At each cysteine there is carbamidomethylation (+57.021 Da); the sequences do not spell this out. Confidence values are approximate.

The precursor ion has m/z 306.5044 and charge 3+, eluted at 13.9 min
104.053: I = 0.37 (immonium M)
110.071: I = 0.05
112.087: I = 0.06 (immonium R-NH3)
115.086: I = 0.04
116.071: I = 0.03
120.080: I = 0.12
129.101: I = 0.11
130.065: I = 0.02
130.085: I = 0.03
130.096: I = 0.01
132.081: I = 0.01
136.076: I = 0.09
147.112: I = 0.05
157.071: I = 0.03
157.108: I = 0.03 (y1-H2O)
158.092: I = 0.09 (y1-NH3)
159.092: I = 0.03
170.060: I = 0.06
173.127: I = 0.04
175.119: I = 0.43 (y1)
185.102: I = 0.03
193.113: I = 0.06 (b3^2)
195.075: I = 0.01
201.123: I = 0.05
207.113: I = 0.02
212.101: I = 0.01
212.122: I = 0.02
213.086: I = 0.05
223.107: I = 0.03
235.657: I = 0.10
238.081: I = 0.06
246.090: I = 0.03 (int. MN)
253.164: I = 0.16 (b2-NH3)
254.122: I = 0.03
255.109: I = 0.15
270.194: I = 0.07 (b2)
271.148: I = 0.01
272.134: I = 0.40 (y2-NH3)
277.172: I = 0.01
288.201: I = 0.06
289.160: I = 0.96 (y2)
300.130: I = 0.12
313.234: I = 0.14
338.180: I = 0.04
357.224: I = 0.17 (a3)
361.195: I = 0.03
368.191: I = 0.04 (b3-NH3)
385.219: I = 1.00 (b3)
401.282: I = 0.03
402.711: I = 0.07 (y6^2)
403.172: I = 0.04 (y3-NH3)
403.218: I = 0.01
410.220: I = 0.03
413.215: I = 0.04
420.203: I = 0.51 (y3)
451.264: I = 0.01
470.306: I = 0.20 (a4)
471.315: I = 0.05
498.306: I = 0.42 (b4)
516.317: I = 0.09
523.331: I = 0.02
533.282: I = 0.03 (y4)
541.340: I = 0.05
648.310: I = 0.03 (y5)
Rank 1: IRDLMNR
Confidence: high, 99%
Elemental formula: C37H68N14O11S
Monoisotopic mass: 916.4913 Da
Precursor error: +0.1 ppm
Intensity explained: 72%
Backbone bonds with an ion: 6 of 6
Neutral mass: 916.491 Da
Residues whose order the peaks leave open: none

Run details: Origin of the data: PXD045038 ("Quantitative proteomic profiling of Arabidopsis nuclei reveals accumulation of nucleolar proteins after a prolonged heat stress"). Taxonomy: Arabidopsis thaliana. Sample conditions: strain: Col-0; material: seedling nuclei; time: 15-day-old seedlings; medium: MS medium with 1% sucrose; extract: nuclear protein extract. Digested with trypsin. Mass spectrometer used: Q Exactive Plus.